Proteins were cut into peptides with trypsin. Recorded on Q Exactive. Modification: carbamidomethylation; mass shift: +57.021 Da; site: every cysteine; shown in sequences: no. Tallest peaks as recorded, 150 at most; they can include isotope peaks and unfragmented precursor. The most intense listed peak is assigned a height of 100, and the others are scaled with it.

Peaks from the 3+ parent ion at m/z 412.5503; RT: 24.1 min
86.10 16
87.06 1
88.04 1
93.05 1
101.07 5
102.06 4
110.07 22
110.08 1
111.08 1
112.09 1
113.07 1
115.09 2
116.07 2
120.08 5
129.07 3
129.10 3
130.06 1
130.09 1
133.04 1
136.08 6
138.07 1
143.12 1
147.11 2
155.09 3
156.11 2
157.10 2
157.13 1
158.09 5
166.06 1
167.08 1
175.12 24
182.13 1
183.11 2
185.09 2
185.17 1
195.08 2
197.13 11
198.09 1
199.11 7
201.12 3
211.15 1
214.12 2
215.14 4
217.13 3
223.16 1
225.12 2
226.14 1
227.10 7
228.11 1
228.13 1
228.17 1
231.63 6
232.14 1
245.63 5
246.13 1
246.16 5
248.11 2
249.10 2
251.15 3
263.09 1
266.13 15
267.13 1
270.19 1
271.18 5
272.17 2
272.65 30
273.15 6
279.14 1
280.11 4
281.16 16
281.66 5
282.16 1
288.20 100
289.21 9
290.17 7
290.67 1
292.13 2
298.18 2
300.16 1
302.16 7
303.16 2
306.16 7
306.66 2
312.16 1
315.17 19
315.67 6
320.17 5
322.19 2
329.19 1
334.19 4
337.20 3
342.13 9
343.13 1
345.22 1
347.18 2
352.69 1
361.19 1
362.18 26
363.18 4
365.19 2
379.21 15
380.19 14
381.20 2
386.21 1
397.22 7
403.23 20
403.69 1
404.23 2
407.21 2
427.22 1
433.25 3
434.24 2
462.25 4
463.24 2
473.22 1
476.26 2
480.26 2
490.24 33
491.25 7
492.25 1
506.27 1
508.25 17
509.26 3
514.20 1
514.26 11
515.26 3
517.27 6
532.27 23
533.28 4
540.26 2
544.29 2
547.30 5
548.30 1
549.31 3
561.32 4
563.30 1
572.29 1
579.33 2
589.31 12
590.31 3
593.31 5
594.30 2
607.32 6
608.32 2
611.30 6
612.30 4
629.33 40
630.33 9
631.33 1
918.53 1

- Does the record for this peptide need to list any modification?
  The answer is no.

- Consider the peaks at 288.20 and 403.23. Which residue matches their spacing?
  Observed difference: 115.03. Matching residue: aspartate (D). Residue mass: 115.03.

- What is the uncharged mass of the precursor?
  Result 1234.629 Da; calc: (m/z − 1.00728) × 3.

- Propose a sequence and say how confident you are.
  ELHQVPEDIR (prob. 0.99)

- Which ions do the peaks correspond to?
  - 86.10: imm L/I
- 88.04: imm D
- 101.07: imm Q
- 102.06: a1
- 110.07: imm H
- 111.08: imm H M+1
- 112.09: imm R-NH3
- 158.09: y1-NH3
- 175.12: y1
- 197.13: int. VP
- 199.11: int. PE-CO
- 215.14: a2
- 223.16: int. LH-CO
- 225.12: b2-H2O
- 227.10: int. PE
- 228.11: int. PE M+1
- 228.13: int. QV
- 245.63: b4-H2O++
- 246.13: b4-H2O++ M+1
- 251.15: int. LH
- 266.13: int. HQ
- 267.13: int. HQ M+1
- 270.19: y2-H2O
- 271.18: y2-NH3
- 288.20: y2
- 289.21: y2 M+1
- 306.16: y5-H2O++
- 306.66: y5-H2O++ M+1
- 315.17: y5++
- 315.67: y5++ M+1
- 342.13: int. PED
- 343.13: int. PED M+1
- 352.69: b6++
- 362.18: b3-H2O
- 363.18: b3-H2O M+1
- 365.19: int. HQV
- 379.21: int. LHQ
- 380.19: b3
- 381.20: b3 M+1
- 386.21: y3-NH3
- 403.23: y3
- 404.23: y3 M+1
- 462.25: int. HQVP
- 480.26: a4
- 490.24: b4-H2O
- 491.25: b4-H2O M+1
- 508.25: b4
- 509.26: b4 M+1
- 514.26: y4-H2O
- 532.27: y4
- 533.28: y4 M+1
- 579.33: a5
- 589.31: b5-H2O
- 590.31: b5-H2O M+1
- 607.32: b5
- 608.32: b5 M+1
- 629.33: y5
- 630.33: y5 M+1
- 631.33: y5 M+2